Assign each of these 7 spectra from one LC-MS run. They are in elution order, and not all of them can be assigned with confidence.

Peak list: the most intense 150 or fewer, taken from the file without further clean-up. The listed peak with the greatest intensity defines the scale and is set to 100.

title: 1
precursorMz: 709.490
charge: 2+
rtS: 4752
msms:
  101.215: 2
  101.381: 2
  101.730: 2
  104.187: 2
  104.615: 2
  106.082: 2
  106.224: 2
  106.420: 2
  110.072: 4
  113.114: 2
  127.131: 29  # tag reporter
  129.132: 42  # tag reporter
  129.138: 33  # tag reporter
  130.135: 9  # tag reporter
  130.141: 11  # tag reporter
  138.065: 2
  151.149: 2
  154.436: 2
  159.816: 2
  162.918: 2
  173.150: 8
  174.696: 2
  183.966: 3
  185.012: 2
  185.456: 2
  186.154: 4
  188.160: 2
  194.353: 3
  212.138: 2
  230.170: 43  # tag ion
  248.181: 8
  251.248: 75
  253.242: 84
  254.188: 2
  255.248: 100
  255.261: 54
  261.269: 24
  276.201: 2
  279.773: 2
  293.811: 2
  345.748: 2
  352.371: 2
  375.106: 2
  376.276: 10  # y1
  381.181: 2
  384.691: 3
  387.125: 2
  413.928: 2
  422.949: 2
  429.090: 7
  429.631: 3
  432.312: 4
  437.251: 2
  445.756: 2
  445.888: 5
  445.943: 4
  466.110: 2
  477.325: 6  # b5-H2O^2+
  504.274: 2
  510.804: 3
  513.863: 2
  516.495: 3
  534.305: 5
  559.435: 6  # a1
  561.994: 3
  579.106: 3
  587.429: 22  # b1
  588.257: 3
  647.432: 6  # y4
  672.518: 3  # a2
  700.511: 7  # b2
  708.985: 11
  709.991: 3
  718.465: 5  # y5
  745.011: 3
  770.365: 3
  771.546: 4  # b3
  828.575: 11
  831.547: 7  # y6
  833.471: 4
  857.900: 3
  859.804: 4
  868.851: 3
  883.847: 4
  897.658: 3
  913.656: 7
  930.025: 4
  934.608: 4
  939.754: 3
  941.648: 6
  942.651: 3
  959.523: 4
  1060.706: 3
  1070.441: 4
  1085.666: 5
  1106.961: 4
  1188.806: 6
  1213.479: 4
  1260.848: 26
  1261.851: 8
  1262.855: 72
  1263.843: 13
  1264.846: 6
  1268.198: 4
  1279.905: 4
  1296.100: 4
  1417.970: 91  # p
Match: [TMT6plex]-K[TMT6plex]LALSAK[TMT6plex] [leaning, 75%]; else [TMT6plex]-K[TMT6plex]LLSAAK[TMT6plex] [doubtful, 5%]; else none of these [doubtful, 20%]
The evidence is split between these peptides.
Measured neutral mass: 1416.965 Da

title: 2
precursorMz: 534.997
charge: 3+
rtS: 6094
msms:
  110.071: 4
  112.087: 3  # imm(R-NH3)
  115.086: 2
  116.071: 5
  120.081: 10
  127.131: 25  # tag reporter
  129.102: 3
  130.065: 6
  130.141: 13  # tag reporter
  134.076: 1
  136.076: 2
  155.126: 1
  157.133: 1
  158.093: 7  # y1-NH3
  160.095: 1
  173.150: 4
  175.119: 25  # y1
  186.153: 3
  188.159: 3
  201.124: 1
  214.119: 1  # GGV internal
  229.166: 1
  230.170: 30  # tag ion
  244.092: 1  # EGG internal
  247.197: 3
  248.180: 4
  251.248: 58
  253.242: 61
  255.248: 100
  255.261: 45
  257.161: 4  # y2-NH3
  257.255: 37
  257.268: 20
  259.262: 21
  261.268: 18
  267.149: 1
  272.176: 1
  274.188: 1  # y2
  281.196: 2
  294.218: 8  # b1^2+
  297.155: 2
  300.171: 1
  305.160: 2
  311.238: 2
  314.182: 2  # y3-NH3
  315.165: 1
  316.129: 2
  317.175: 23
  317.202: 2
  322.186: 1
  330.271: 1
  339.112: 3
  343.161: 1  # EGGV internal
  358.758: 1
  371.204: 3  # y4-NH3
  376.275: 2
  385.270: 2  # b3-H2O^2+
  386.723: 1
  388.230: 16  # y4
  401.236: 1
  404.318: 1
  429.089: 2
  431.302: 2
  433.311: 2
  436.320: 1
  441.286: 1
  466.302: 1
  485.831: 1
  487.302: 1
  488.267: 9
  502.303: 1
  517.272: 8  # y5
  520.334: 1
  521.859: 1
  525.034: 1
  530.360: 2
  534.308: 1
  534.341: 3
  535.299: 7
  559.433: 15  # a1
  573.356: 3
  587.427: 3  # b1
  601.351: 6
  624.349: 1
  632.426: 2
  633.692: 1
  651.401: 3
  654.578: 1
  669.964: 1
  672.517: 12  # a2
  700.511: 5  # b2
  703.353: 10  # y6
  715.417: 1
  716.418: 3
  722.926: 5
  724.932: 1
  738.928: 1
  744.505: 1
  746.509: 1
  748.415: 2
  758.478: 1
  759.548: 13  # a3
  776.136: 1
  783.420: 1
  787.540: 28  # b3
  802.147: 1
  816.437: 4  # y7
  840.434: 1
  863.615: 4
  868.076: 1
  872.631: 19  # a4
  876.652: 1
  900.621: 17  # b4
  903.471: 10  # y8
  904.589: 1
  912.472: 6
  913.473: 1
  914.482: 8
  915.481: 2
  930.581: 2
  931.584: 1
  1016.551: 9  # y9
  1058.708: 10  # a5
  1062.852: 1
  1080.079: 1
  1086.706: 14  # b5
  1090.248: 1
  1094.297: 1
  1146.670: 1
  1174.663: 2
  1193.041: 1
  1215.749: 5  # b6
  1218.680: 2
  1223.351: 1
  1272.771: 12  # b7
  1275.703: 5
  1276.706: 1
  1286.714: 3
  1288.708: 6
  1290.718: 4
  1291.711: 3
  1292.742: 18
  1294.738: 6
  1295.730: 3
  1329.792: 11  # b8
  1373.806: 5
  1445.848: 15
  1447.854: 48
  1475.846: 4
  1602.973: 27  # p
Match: [TMT6plex]-K[TMT6plex]LSLWEGGVR [confident, 99%]
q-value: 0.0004
Taxon: Cyprinodon variegatus
Measured neutral mass: 1601.969 Da
Stretches of unproven order: none

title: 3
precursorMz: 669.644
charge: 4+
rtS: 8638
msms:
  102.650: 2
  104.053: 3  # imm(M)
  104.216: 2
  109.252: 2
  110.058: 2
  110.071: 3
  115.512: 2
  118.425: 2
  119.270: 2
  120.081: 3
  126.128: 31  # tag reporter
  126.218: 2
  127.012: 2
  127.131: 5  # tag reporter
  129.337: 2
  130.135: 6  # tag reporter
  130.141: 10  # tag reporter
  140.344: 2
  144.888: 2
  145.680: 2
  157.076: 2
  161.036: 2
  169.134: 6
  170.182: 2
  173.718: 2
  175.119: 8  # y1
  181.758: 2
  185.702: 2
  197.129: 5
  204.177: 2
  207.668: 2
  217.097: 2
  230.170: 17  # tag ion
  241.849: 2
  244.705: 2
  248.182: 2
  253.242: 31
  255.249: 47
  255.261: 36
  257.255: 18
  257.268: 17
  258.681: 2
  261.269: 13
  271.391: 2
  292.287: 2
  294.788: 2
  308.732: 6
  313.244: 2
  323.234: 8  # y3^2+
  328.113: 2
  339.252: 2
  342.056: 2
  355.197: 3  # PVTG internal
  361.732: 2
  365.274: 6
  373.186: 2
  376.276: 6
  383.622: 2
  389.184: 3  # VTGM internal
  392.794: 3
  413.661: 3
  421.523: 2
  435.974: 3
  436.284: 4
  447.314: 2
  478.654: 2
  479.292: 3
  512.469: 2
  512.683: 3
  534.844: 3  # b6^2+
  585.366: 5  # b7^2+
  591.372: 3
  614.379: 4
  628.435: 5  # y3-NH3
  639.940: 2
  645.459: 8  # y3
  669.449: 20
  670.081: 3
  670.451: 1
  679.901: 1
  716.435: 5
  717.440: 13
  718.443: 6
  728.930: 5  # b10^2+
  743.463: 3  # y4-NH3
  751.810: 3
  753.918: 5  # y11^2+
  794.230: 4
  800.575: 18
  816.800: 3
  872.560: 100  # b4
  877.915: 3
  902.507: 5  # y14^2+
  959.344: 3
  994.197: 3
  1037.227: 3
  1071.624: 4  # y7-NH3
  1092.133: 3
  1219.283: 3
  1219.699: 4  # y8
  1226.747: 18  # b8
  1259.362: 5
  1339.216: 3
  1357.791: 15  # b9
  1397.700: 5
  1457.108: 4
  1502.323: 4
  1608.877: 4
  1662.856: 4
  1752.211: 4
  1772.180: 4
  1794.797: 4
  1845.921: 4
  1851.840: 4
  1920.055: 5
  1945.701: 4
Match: [TMT6plex]-GK[TMT6plex]IDPVTGMVMNLTDLK[TMT6plex]R [fairly confident, 90%]
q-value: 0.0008
Measured neutral mass: 2674.547 Da
Stretches of unproven order: G1-D4, P5-V6, M11-D15, L16-K17

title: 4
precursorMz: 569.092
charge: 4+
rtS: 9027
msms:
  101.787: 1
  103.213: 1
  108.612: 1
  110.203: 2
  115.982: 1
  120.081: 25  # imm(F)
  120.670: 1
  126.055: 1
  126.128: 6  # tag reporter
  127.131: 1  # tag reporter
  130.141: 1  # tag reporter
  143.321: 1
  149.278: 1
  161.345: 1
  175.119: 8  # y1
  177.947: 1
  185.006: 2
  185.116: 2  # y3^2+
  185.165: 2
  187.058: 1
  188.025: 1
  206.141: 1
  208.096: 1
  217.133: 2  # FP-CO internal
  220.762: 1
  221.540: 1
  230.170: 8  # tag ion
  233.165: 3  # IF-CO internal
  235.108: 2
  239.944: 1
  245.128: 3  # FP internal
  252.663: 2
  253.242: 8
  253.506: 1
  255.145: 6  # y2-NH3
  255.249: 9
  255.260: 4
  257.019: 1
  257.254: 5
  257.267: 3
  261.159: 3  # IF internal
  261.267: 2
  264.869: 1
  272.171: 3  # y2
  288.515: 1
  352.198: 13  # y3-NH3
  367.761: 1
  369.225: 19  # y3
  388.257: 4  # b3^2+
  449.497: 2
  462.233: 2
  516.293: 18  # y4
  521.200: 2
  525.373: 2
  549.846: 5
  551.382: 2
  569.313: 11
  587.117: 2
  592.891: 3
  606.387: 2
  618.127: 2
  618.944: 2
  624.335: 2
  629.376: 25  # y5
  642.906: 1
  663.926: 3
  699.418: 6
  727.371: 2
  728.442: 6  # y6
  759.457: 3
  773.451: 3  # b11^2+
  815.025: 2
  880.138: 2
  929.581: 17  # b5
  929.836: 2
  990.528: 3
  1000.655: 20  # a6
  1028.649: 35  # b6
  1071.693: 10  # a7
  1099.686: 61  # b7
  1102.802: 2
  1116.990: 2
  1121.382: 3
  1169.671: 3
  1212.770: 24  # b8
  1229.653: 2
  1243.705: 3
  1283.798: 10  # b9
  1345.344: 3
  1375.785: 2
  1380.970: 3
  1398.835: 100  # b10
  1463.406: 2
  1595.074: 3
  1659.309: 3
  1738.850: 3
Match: [TMT6plex]-STK[TMT6plex]PGVAIADFVIFPPR [confident, 99%]
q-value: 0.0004
Taxon: Cyprinodon variegatus
Measured neutral mass: 2272.339 Da
Stretches of unproven order: S1-K3, P4-G5

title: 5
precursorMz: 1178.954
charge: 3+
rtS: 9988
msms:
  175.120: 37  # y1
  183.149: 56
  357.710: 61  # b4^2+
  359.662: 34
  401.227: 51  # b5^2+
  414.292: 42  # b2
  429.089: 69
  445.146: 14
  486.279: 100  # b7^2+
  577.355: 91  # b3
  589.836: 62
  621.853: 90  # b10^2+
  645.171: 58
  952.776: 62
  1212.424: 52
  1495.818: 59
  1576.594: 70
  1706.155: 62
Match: [TMT6plex]-AIYHSLGLTGIPIINVNNNC[Carbamidomethyl]STGSTALFMAR [tentative, 60%]; else none of these [tentative, 40%]
Measured neutral mass: 3533.840 Da

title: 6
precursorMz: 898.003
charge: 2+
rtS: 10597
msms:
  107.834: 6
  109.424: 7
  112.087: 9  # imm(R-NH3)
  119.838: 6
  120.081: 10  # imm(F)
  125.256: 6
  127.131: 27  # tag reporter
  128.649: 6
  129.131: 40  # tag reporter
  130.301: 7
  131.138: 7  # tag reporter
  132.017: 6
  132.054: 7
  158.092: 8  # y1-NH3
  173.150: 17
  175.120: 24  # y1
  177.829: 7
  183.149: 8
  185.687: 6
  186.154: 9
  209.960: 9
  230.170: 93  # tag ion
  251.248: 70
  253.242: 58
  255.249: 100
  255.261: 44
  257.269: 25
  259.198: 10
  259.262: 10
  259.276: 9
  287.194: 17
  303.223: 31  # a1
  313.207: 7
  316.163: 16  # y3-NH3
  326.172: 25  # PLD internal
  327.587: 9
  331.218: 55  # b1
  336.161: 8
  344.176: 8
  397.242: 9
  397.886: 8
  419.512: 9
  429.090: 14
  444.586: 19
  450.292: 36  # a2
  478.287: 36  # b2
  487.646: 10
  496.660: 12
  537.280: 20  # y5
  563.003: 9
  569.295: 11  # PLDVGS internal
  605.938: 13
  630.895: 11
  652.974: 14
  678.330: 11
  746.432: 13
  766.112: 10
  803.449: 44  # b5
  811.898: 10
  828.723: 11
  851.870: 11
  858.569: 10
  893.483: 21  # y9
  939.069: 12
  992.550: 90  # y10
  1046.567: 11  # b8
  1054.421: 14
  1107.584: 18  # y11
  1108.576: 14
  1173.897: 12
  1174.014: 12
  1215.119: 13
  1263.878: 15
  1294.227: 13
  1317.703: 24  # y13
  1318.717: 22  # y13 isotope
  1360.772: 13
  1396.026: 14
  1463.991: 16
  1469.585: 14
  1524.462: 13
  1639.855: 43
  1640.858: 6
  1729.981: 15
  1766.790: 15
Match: [TMT6plex]-TFPLDVGSIVGFTGR [confident, 99%]
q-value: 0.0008
Taxon: Cyprinodon variegatus
Measured neutral mass: 1793.991 Da
Stretches of unproven order: P3-L4, G7-S8, I9-V10, G11-G14

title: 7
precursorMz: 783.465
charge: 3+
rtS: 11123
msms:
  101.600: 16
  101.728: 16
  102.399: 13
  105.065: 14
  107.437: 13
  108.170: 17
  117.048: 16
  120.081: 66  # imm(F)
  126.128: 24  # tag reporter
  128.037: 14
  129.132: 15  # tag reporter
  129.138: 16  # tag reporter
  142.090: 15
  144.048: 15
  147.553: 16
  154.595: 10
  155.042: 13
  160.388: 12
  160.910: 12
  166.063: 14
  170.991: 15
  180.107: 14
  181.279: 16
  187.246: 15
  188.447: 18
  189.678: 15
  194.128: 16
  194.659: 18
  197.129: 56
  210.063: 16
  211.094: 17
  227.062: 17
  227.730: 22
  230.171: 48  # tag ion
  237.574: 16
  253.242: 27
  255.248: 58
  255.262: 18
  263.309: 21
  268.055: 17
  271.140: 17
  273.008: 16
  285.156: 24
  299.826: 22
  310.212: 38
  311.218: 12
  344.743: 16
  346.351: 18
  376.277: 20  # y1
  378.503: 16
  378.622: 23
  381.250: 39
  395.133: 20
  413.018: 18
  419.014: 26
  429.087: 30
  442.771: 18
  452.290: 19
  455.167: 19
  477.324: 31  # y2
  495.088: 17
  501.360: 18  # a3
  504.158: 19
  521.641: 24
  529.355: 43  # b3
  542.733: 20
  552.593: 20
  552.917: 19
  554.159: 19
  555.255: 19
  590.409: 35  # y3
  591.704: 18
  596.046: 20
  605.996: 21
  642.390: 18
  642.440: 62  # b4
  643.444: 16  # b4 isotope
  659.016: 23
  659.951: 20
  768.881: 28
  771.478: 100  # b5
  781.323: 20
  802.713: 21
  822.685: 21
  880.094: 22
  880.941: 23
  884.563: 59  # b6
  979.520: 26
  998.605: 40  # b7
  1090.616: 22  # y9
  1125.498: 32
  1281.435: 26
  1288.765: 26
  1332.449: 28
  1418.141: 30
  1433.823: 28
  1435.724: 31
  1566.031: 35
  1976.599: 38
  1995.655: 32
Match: [TMT6plex]-VSLLELNFLPTSGSALTK[TMT6plex] [confident, 99%]
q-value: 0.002
Taxon: Cyprinodon variegatus
Measured neutral mass: 2347.373 Da
Stretches of unproven order: V1-L3, F8-L9, P10-A15

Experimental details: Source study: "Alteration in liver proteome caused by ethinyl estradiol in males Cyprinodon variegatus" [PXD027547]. Species: Cyprinodon variegatus. Digestion enzyme: trypsin. Instrument: LTQ Orbitrap Elite.